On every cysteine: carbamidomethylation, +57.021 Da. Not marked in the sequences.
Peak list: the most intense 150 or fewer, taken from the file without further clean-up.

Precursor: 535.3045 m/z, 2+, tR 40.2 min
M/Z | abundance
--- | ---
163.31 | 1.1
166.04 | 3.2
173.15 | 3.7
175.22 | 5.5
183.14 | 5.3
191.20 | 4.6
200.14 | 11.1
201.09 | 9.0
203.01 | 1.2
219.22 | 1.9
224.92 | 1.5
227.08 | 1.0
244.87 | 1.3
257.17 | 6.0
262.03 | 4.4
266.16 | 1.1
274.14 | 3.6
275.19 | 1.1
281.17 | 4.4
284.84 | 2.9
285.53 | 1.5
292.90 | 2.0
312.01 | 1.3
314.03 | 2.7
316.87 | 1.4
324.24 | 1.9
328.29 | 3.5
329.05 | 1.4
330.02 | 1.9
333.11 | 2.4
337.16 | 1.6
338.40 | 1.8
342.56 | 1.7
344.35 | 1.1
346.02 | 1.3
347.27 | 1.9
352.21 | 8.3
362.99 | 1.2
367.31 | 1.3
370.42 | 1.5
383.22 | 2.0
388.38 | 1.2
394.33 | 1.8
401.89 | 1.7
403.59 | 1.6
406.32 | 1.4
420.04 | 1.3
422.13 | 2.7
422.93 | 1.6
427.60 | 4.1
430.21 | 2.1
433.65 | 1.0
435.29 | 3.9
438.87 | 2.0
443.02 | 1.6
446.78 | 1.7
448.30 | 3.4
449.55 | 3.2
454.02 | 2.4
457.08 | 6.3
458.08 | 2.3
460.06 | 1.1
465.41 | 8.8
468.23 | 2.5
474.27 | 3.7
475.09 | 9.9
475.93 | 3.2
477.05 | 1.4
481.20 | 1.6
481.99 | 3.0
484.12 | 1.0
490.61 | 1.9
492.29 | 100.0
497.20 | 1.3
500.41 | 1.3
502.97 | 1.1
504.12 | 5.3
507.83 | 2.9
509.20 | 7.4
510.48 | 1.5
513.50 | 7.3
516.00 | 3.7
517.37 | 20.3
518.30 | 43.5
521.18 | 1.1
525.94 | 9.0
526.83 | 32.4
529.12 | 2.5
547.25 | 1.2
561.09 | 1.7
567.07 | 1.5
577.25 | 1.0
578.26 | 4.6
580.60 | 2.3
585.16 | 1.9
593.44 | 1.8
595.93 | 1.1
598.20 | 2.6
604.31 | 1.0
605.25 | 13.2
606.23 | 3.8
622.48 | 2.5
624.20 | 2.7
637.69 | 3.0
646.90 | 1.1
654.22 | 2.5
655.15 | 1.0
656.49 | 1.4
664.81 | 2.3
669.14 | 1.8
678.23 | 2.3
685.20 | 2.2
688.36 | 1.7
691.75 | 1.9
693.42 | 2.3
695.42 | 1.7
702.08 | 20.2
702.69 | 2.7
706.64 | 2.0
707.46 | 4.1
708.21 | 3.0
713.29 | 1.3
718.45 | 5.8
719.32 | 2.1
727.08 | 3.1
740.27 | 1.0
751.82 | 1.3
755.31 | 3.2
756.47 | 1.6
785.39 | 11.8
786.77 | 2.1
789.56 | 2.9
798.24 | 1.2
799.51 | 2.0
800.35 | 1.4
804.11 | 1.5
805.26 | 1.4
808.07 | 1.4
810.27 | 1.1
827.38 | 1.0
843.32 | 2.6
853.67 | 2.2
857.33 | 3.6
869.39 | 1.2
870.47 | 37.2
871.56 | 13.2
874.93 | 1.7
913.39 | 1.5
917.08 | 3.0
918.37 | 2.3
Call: AQYELIAQK[Label:13C(6)] (prob. 0.50); else AQYEIIAQK[Label:13C(6)] (prob. 0.50)
I/L variants: identical fragment masses.
Precursor neutral mass: 1068.594 Da
Explained peaks, taking the likeliest candidate: b2-17 183.14, b2 200.14, y2 281.17, y3 352.21, y4-17 448.30, y4 465.41, b4-18 474.27, b4-17 475.09, b4-17 M+1 475.93, b4 492.29, b5 605.25, b5 M+1 606.23, y6 707.46, b6 718.45, b6 M+1 719.32, b7 789.56, y7 870.47, y7 M+1 871.56

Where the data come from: organism=Mus musculus. Sample details: treatment: pulsed SILAC heavy lysine diet. Enzymatic digestion was performed using trypsin. Acquired with CID fragmentation. Fragment masses are of low resolution, good to about 0.5 m/z.